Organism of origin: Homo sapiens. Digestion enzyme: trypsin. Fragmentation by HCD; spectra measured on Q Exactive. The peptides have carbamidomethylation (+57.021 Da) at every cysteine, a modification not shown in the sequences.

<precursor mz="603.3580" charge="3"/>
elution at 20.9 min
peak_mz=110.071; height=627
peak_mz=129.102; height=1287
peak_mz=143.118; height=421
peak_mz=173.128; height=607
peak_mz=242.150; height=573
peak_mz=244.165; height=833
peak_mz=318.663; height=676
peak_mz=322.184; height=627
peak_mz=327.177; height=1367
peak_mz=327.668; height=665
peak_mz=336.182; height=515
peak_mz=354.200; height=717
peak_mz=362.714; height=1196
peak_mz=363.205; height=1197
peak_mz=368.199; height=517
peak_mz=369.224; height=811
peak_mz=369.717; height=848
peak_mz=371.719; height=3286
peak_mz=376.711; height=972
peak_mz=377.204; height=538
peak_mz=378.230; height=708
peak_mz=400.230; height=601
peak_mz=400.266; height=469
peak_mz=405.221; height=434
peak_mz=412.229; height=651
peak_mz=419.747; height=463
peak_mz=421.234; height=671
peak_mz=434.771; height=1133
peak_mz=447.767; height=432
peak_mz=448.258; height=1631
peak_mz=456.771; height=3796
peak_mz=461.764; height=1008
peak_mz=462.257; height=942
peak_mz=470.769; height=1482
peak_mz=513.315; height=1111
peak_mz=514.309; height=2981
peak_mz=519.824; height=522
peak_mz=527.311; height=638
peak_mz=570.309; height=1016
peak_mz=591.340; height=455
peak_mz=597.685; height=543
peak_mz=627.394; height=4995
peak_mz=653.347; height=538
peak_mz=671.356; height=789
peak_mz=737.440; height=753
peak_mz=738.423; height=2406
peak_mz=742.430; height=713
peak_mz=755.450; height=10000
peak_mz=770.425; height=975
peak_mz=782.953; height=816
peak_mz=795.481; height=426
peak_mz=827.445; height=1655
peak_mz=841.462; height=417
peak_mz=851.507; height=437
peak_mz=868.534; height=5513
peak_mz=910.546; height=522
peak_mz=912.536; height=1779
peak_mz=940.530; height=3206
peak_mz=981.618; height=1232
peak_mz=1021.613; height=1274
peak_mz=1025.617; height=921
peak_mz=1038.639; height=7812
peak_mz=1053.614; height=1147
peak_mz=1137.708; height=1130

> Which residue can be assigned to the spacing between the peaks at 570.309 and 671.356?
The gap equals 101.047 and corresponds to threonine (T), which has a residue mass of 101.048.

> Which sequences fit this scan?
RGKNNTVGLIQLNRPK - high

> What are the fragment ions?
244.17 [y2+], 400.27 [y3+], 514.31 [y4+], 627.39 [y5+], 755.45 [y6+], 378.23 [y6++], 868.53 [y7+], 434.77 [y7++], 981.62 [y8+], 1038.64 [y9+], 519.82 [y9++], 1137.71 [y10+], 570.31 [b5+], 671.36 [b6+], 336.18 [b6++], 770.43 [b7+], 827.45 [b8+], 940.53 [b9+], 470.77 [b9++], 1053.61 [b10+], 527.31 [b10++], 591.34 [b11++], 782.95 [b14++], 129.10 [y1-H2O+], 738.42 [y6-NH3+], 369.72 [y6-NH3++], 851.51 [y7-NH3+], 1021.61 [y9-NH3+], 653.35 [b6-H2O+], 327.18 [b6-H2O++], 327.67 [b6-NH3++], 376.71 [b7-H2O++], 377.20 [b7-NH3++], 405.22 [b8-H2O++], 461.76 [b9-H2O++], 462.26 [b9-NH3++], 742.43 [a7+], 912.54 [a9+], 1025.62 [a10+], 597.69 [parent-NH3+++], 242.15 [int(IQ)]

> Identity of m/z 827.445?
The signal at m/z 827.445 corresponds to b8+, namely the first 8 residues (RGKNNTVG), charge 1+.